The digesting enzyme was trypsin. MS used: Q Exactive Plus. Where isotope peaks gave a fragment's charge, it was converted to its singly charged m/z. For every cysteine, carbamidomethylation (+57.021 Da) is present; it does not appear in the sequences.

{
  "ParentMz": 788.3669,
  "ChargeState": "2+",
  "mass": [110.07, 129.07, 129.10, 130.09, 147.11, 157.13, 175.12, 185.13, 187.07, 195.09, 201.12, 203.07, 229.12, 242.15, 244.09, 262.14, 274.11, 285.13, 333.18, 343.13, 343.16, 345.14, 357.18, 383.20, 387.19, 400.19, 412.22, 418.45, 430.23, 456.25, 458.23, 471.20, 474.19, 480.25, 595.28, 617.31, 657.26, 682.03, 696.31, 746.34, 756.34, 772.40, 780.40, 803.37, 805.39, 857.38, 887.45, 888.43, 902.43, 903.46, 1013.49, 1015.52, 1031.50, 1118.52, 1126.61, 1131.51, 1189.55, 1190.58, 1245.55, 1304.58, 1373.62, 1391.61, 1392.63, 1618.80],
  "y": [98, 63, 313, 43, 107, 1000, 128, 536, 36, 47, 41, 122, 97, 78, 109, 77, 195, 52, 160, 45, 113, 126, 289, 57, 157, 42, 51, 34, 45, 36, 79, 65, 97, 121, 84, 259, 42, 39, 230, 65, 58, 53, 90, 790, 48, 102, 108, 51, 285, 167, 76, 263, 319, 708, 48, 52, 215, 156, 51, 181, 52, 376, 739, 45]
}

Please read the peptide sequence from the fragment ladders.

A precursor at m/z 788.3669 with charge 2+ means a neutral mass of 1574.719 Da.

With water plus a proton (19.018) as the starting point, the y ladder from the C-terminus reads:
y1 147.11: +128.09 = K
y2 262.14: +115.03 = D
y3 333.18: +71.04 = A
y4 480.25: +147.07 = F
y5 617.31: +137.06 = H
y6 746.34: +129.03 = E
y7 803.37: +57.03 = G
y8 902.43: +99.06 = V
y10 1118.52: +216.09 = a gap that could be D + T, or E + S
y11 1189.55: +71.03 = A
y12 1304.58: +115.03 = D
y13 1391.61: +87.03 = S
Beyond the last y ion, up to the whole peptide (MH+): 184.12 = a gap that could be A + L/I

From a start of one proton (1.007), the b ions read from the N-terminal end:
b2 185.13: +184.12 = a gap that could be A + L/I
b4 387.19: +202.06 = a gap that could be A + M, or D + S
b5 458.23: +71.04 = A

So far the sequence reads <gap 184.12>SDA<gap 216.09>VGEHFADK, with masses in place of the unread parts.

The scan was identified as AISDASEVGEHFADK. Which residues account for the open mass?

AI weighs 184.121, for the gap of 184.12.
SE weighs 216.075, for the gap of 216.09.
Whole peptide: calculated 1574.721 Da, measured 1574.719.

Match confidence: very strong
Peak assignments: imm(H) = 110.07 | y1-18 = 129.10 | y1-17 = 130.09 | y1 = 147.11 | a2 = 157.13 | b2 = 185.13 | internal DA = 187.07 | internal IS = 201.12 | internal SD = 203.07 | internal EV = 229.12 | y2 = 262.14 | internal SDA = 274.11 | internal HF = 285.13 | y3 = 333.18 | b4 = 387.19 | a5 = 430.23 | b5 = 458.23 | internal GEHF = 471.20 | y4 = 480.25 | y11(2+) = 595.28 | y5 = 617.31 | y13(2+) = 696.31 | y6 = 746.34 | y7 = 803.37 | y8 = 902.43 | y9-18 = 1013.49 | y9 = 1031.50 | y10 = 1118.52 | y11 = 1189.55 | y12 = 1304.58 | y13-18 = 1373.62 | y13 = 1391.61